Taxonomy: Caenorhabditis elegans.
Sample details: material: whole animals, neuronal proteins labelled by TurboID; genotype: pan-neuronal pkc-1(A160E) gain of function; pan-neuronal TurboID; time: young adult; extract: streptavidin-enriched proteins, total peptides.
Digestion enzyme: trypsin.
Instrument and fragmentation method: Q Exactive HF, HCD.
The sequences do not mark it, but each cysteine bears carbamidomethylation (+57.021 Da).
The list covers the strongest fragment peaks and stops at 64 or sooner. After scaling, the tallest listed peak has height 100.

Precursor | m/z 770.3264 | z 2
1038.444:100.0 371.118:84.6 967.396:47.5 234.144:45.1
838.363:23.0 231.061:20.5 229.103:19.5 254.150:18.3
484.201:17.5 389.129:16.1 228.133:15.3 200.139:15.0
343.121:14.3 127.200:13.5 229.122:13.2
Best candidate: DDGTLAECSEEVSK (prob. 0.90)
Molecular formula: C60H98N16O29S
Theoretical neutral mass: 1538.6406 Da
Matched intensity: 76%
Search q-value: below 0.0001
Protein's organism: Caenorhabditis elegans
Neutral mass: 1538.638 Da
Residues whose order the peaks leave open: G3-T4, C8-V12, S13-K14
Fragment annotation: 231.061: b2, 234.144: y2, 371.118: b4-H2O, 389.129: b4, 484.201: y8(2+), 838.363: y7, 967.396: y8, 1038.444: y9